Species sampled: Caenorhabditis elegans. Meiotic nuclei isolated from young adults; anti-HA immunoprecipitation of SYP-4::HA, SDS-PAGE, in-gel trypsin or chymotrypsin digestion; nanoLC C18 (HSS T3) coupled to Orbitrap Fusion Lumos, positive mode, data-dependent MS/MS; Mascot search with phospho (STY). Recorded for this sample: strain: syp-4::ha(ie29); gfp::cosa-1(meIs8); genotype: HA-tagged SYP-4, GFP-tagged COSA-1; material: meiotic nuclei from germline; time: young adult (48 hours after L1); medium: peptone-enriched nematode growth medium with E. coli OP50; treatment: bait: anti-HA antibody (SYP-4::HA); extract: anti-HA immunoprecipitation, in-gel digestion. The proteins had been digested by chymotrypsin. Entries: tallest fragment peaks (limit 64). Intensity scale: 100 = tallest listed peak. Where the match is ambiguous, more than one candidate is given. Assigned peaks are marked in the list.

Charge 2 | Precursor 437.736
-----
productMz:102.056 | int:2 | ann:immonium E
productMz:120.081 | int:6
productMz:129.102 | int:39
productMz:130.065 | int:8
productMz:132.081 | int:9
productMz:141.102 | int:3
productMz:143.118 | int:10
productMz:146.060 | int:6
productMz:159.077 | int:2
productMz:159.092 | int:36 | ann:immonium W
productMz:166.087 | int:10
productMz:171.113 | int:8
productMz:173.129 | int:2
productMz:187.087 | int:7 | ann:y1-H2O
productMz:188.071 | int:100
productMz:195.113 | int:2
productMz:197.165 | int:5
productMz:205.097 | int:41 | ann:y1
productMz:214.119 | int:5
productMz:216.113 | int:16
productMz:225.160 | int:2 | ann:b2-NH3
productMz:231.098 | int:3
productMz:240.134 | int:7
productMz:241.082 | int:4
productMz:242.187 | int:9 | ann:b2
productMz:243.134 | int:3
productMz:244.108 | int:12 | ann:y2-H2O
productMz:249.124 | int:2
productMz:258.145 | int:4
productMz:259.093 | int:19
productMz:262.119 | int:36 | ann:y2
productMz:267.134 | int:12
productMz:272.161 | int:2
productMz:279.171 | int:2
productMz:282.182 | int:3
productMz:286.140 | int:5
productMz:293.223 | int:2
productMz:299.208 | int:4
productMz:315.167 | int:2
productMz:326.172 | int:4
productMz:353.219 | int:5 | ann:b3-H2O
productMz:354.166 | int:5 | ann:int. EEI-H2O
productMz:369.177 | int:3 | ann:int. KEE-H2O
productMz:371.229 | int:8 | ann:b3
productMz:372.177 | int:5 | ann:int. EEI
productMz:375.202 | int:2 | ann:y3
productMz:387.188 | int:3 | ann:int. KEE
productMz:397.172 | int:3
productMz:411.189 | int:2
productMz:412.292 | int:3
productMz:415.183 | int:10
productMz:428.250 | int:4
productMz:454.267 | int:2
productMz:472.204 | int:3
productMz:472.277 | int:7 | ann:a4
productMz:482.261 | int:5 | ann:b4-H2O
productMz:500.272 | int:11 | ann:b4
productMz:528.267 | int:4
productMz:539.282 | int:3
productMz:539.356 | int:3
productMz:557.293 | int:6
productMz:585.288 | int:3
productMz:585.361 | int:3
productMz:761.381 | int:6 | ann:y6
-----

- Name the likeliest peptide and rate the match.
  1) LKEEIGW, confident

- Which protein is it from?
  Arginine-hydroxylase NDUFAF5, mitochondrial (CELE_K09E4.3, Q9NAP7), residues 27 to 33.

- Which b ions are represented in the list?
  b2, b3 and b4.

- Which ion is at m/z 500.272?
  m/z 500.272 = b4; the first 4 residues (LKEE), charge 1+.

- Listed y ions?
  y1, y2, y3 and y6.